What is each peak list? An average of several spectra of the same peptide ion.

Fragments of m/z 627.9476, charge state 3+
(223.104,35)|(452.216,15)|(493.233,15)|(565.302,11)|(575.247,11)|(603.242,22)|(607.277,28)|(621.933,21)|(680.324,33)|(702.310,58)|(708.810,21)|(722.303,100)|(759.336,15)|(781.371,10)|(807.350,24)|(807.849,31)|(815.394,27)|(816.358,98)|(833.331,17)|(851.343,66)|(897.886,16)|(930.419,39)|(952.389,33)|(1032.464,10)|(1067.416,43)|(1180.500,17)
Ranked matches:
- SYNTHVIDTEDNC(cam)SVK, probability 99%
PTMs: carbamidomethylation on C13 | Residues whose order the peaks leave open: C13-K16
Fragment annotation: y6 at 722.303; y14²⁺ at 816.358; y7 at 851.343; b6 at 702.310; y9 at 1067.416; b8 at 930.419; a2 at 223.104; y8 at 952.389; y14-NH3²⁺ at 807.849; y5 at 607.277; b7 at 815.394; y14-H2O²⁺ at 807.350; b5 at 603.242; p-H2O³⁺ at 621.933; y12²⁺ at 708.810; y7-H2O at 833.331; y10 at 1180.500; y15²⁺ at 897.886; int NTHV at 452.216; y4 at 493.233; y13²⁺ at 759.336; a5 at 575.247

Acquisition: Taxonomy: Zea mays. Precursor fragmentation: CID.